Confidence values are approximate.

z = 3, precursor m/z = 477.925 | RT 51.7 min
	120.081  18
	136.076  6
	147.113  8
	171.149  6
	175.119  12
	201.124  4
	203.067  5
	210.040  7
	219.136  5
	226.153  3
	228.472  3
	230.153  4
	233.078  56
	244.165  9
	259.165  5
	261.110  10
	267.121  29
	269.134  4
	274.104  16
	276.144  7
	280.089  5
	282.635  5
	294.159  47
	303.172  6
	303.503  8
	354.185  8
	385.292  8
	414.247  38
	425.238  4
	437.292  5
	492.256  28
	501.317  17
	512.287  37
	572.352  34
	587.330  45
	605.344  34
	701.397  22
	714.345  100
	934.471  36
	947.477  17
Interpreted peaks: y(1) +K (147.113); y(4) +AFF (512.287); y(6) +SD (714.345); b(3) +GVH (294.159); b(5) +PT (492.256); b(6) +I (605.344); b(6)^2 (303.172); b(3)-H2O (276.144); b(6)-H2O (587.330); internal IS (201.124); internal SD (203.067); internal SDA (274.104); imm(F) (120.081)
Ranking:
- GVHPTIISDAFFK	99%
Mods: none
Chemical formula: C68H102N16O18
Bonds covered: 6 of 12
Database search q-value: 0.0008
From protein: T-complex protein 1 subunit delta (CHLRE_05g234639v5, A0A2K3DSK9)
Residues: 113-125
Species: Chlamydomonas reinhardtii
Stretches of unproven order: G1-H3, P4-T5, S8-D9, A10-F12

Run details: Derived from Chlamydomonas reinhardtii. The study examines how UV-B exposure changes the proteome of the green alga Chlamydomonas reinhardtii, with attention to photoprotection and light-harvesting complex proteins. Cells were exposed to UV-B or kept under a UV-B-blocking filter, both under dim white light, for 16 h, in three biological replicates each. Recorded for this sample: material: cells, membrane-enriched pellet; treatment: UV-B; time: 16 h; medium: High Salt Medium. Cleaved with trypsin. Data were collected on Q Exactive HF.